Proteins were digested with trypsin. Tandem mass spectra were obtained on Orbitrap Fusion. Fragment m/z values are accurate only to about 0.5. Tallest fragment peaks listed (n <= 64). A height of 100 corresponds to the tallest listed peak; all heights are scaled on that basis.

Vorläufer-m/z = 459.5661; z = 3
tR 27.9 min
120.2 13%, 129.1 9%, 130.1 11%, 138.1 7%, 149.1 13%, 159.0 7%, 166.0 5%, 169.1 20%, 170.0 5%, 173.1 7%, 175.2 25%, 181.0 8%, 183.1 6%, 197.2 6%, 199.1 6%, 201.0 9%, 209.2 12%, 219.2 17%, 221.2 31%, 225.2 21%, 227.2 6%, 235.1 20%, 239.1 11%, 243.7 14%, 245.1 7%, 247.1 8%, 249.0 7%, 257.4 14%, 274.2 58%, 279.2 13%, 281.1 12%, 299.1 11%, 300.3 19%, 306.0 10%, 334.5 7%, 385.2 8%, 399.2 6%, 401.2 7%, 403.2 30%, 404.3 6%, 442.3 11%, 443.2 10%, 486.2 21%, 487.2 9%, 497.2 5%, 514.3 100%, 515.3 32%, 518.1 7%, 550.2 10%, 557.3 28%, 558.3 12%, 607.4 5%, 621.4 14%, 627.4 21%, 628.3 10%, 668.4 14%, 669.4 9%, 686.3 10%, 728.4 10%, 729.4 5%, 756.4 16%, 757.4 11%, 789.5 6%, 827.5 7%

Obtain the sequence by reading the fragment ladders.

Neutral mass 1375.676 Da (precursor m/z 459.5661, 3+).

y series, read from the C-terminus, beginning at water plus a proton (19.018):
y1 175.2: +156.2 = R
y2 274.2: +99.0 = V
y3 403.2: +129.0 = E
y4 550.2: +147.0 = a gap consistent with F, or M(+15.99)
y5 621.4: +71.2 = A
Gap between the last y ion and the whole peptide (MH+): 755.3 = an unresolved gap

b ladder, starting at 1.007 for a proton, read from the N-terminus:
b 399.2: +398.2 = an unresolved gap
b 514.3: +115.1 = D
b 627.4: +113.1 = L/I
b 756.4: +129.0 = E
b 827.5: +71.1 = A

These steps get as far as (398.2 Da)DLEA(147.0 Da)EVR, leaving the gaps open. Leu and Ile weigh the same, so both are written L.

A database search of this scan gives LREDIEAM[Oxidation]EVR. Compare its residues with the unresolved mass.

398.2: LRE, 398.228 by calculation
147.0: M[Oxidation], 147.035 by calculation
The whole peptide comes to 1375.677 Da, against 1375.676 measured.

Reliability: 0.99
Fragment annotation:
* 175.2 = y(1) +R
* 274.2 = y(2) +V
* 403.2 = y(3) +E
* 550.2 = y(4) +M[Oxidation]
* 621.4 = y(5) +A
* 399.2 = b(3) +LRE
* 514.3 = b(4) +D
* 627.4 = b(5) +I
* 756.4 = b(6) +E
* 827.5 = b(7) +A
* 385.2 = y(3)-18
* 497.2 = b(4)-17
* 404.3 = y(3) iso1
* 515.3 = b(4) iso1
* 628.3 = b(5) iso1